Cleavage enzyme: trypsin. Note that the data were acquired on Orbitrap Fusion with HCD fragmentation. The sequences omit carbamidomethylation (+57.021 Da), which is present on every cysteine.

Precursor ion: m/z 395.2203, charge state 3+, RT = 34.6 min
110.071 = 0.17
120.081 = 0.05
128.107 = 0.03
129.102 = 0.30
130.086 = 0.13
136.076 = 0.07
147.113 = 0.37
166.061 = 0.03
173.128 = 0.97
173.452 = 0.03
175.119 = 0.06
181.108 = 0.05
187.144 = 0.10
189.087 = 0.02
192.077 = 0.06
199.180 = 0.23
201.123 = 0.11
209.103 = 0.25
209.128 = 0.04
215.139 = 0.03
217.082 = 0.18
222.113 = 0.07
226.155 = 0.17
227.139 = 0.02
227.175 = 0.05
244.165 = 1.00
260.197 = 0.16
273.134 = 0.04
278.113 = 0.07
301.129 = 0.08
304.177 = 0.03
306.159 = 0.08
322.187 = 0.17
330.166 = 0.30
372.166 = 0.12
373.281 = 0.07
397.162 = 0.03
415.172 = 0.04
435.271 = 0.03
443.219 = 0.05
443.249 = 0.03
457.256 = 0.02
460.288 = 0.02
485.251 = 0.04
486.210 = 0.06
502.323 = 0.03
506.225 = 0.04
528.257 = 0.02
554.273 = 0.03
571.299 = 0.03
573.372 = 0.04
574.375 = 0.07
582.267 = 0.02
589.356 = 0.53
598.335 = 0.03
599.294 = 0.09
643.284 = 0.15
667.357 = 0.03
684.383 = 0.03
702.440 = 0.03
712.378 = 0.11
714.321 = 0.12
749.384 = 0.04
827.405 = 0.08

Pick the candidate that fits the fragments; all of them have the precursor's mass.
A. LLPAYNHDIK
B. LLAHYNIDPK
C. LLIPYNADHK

B, which is LLAHYNIDPK. b and y ion matches: 3 for A, 7 for B and 2 for C.

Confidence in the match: 0.99
Fragment annotation: 110.07 (imm H), 129.10 (y1-H2O), 130.09 (y1-NH3), 136.08 (imm Y), 147.11 (y1), 199.18 (a2), 226.16 (y2-H2O), 227.14 (y2-NH3), 227.18 (b2), 244.17 (y2), 322.19 (internal LAH), 372.17 (internal AHY), 415.17 (internal HYN), 435.27 (b4), 485.25 (internal LAHY), 486.21 (internal AHYN), 506.23 (internal YNID), 528.26 (internal HYNI), 598.34 (b5), 684.38 (a6), 712.38 (b6), 749.38 (y6)